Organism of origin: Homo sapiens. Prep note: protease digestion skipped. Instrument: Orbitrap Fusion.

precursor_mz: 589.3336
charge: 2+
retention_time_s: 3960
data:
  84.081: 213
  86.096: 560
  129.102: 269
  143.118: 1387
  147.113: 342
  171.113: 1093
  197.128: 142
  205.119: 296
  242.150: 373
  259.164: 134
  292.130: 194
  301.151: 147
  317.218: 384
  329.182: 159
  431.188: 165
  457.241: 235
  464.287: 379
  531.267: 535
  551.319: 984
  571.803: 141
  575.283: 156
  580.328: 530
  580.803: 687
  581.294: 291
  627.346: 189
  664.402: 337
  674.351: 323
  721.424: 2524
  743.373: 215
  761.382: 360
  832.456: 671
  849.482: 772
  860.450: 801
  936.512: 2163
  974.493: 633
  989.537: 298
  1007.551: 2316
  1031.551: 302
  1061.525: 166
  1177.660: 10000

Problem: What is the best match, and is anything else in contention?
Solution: GLASQGISFGIK
Confidence: 99%

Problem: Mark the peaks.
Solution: 147.113 is y1 | 317.218 is y3 | 464.287 is y4 | 551.319 is y5 | 664.402 is y6 | 721.424 is y7 | 849.482 is y8 | 936.512 is y9 | 1007.551 is y10 | 171.113 is b2 | 242.150 is b3 | 329.182 is b4 | 457.241 is b5 | 627.346 is b7 | 1031.551 is b11 | 129.102 is y1-H2O | 832.456 is y8-NH3 | 989.537 is y10-H2O | 143.118 is a2 | 580.328 is prec-H2O++ | 1177.660 is prec | 292.130 is int SFG | 84.081 is Imm-K-NH3 | 86.096 is Imm-L/I